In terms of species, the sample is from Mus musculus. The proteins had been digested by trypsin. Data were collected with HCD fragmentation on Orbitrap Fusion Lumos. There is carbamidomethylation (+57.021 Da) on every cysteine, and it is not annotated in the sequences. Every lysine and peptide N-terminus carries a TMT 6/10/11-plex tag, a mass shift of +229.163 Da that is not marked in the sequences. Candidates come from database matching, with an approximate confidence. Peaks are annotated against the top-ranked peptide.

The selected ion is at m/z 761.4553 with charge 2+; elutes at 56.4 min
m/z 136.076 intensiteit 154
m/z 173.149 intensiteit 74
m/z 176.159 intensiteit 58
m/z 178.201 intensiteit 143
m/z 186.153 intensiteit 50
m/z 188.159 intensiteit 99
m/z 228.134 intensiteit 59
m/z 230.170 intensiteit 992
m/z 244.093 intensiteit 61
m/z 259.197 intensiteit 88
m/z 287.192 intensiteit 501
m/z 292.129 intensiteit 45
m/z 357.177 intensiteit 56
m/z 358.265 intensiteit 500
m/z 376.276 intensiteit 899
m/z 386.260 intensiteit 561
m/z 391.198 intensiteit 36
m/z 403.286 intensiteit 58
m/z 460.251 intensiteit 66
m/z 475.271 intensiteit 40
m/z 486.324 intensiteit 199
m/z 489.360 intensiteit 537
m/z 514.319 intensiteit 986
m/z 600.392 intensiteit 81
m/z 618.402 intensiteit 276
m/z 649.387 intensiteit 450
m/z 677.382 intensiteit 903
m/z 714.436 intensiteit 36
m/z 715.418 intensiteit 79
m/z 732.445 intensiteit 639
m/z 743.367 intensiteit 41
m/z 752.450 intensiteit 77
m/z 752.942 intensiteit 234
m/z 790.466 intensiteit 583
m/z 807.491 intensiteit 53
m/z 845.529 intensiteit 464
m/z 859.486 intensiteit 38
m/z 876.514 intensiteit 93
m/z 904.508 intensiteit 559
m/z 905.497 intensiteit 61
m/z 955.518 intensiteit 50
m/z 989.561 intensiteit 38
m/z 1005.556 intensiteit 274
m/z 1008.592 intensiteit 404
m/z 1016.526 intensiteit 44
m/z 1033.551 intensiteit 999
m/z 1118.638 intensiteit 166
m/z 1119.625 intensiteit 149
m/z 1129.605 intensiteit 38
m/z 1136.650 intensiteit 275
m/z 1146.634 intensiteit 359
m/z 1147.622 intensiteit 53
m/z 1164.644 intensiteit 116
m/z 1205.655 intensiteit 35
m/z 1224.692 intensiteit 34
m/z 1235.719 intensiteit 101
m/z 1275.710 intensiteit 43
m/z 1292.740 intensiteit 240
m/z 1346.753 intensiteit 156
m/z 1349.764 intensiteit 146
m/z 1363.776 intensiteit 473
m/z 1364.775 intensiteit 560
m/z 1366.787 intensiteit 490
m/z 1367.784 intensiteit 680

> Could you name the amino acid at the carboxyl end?
Lysine (K)

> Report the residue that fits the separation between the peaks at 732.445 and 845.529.
The residue matching the gap of 113.084 is leucine or isoleucine (L/I), residue mass 113.084.

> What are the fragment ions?
1033.551 is b7, 230.170 is intact tag, 514.319 is b3, 677.382 is b4, 376.276 is y1, 732.445 is y4, 790.466 is b5, 386.260 is b2, 904.508 is b6, 489.360 is y2, 287.192 is b1, 358.265 is a2, 845.529 is y5, 649.387 is a4, 1008.592 is y6, 1146.634 is b8, 618.402 is y3, 1136.650 is y7, 1005.556 is a7, 752.942 is precursor-NH3++, 486.324 is a3, 1118.638 is y7-H2O, 136.076 is immonium Y, 1119.625 is y7-NH3, 1235.719 is y8, 876.514 is a6, 259.197 is a1, 600.392 is y3-H2O, 715.418 is y4-NH3, 752.450 is precursor-H2O++, 244.093 is int(NE), 228.134 is int(VQ), 357.177 is int(LNE), 292.129 is int(QY), 1016.526 is b7-NH3, 1129.605 is b8-NH3, 391.198 is int(VQY), 714.436 is y4-H2O

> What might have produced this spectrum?
GVQYLNEIK (prob. 99%)

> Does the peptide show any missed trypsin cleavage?
None were missed.

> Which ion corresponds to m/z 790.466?
At m/z 790.466: b5, corresponding to the first 5 residues (GVQYL), charge 1+.